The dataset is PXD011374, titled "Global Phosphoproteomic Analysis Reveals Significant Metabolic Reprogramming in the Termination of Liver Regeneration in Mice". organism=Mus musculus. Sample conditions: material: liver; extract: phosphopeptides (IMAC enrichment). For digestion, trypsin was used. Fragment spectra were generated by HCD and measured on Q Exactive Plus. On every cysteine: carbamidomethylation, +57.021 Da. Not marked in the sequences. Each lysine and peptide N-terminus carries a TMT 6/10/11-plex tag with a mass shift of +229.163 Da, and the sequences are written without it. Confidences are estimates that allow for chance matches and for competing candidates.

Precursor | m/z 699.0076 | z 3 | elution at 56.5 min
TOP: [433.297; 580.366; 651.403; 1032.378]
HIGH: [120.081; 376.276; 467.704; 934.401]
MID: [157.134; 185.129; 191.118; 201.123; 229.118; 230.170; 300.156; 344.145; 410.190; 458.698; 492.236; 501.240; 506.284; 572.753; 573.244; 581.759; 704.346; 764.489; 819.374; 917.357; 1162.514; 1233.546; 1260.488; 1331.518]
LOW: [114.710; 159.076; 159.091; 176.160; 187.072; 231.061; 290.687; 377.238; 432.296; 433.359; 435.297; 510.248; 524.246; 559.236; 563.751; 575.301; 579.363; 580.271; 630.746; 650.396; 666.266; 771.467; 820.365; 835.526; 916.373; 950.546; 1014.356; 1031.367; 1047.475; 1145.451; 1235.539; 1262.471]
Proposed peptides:
- FES(ph)EDDIDALAFGK: 99%
Modified residues: phosphorylation on S3 | Order not shown by the fragments: S3-D5
Peak labels: 120.08 is imm(F) | 157.13 is int AL-CO | 159.08 is int DA-CO | 185.13 is int AL | 187.07 is int DA | 201.12 is int DI-CO | 229.12 is int DI | 230.17 is cleaved tag | 231.06 is int DD | 290.69 is y3 2+ | 300.16 is int IDA | 344.15 is int DDI | 376.28 is y1 | 377.24 is b1 | 433.30 is y2 | 506.28 is b2 | 575.30 is b3-H3PO4 | 580.37 is y3 | 651.40 is y4 | 704.35 is b4-H3PO4 | 764.49 is y5 | 819.37 is b5-H3PO4 | 835.53 is y6 | 917.36 is b5 | 934.40 is b6-H3PO4 | 950.55 is y7 | 1014.36 is b6-H2O | 1032.38 is b6 | 1047.48 is b7-H3PO4 | 1145.45 is b7 | 1162.51 is b8-H3PO4 | 1233.55 is b9-H3PO4 | 1260.49 is b8 | 1331.52 is b9